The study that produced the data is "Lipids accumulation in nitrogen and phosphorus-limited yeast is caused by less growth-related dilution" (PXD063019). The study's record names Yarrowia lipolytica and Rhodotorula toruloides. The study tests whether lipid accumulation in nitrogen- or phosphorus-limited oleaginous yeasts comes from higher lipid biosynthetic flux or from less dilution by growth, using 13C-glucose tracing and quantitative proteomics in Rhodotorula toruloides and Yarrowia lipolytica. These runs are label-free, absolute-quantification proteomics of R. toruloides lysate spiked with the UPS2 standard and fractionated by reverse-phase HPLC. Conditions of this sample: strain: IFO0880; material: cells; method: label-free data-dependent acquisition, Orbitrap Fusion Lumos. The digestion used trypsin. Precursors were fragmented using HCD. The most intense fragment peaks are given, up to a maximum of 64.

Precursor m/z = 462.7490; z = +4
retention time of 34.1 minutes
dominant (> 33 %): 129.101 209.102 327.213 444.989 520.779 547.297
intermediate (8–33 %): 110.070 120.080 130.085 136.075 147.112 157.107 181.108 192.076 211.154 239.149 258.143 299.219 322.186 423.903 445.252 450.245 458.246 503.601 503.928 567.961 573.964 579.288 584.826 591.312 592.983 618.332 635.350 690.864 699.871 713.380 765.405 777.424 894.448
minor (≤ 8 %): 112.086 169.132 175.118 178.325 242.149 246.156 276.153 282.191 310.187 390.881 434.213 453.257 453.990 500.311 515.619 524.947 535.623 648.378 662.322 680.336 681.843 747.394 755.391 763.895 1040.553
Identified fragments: 147.112 [y1], 276.153 [y2], 591.312 [y5], 1040.553 [y9], 520.779 [y9^2], 584.826 [y10^2], 635.350 [y11^2], 423.903 [y11^3], 699.871 [y12^2], 763.895 [y13^2], 547.297 [y14^3], 592.983 [y15^3], 444.989 [y15^4], 209.102 [b2], 322.186 [b3], 450.245 [b4], 579.288 [b5], 680.336 [b6], 713.380 [b13^2], 524.947 [b14^3], 567.961 [b15^3], 129.101 [y1-H2O], 130.085 [y1-NH3], 258.143 [y2-H2O], 690.864 [y12-H2O^2], 755.391 [y13-NH3^2], 662.322 [b6-H2O], 181.108 [a2], 458.246 [prec-H2O^4], 242.149 [int. LQ], 618.332 [int. PD(-18.01)RVPA], 110.070 [imm H], 112.086 [imm R-NH3], 120.080 [imm F]
Possible identities: {"AHLQETKPD(-18.01)RVPAFEK": 0.85}
Modified residues: dehydration on D9; Theoretical neutral mass: 1846.9690 Da; Bond coverage: 11 of 15; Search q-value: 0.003; Neutral mass: 1846.967 Da